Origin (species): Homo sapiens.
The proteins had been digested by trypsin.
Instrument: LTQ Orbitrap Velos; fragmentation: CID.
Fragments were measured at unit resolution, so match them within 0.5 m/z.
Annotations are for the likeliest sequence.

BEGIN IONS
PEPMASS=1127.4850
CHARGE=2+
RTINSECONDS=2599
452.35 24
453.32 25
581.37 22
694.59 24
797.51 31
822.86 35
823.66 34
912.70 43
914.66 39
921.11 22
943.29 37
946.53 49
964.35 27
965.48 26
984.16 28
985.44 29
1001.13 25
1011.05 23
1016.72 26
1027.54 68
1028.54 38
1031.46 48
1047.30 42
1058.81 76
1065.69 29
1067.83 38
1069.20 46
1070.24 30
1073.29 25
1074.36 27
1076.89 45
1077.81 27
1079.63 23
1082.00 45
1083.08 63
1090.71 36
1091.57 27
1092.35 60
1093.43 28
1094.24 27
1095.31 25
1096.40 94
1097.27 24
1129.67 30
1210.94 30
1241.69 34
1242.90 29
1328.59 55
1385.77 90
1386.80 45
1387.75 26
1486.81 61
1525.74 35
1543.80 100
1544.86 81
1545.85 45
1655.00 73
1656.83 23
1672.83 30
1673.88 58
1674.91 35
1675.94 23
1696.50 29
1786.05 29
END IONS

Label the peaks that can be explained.
452.35	b5-17
694.59	b7-17
797.51	y7
912.70	y8
1027.54	y9
1028.54	y9+i
1241.69	y11
1328.59	y12
1385.77	y13
1386.80	y13+i
1486.81	y14
1543.80	y15
1544.86	y15+i
1672.83	y16
1786.05	y17

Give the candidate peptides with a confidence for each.
NGILAIEGTGSDVDDDM[Oxidation]SGDEK - 99%

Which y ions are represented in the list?
y7, y8, y9, y11, y12, y13, y14, y15, y16 and y17.

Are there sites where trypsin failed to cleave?
None were missed.

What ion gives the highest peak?
m/z 1543.80: y15, the last 15 residues (GTGSDVDDDMSGDEK), charge 1+.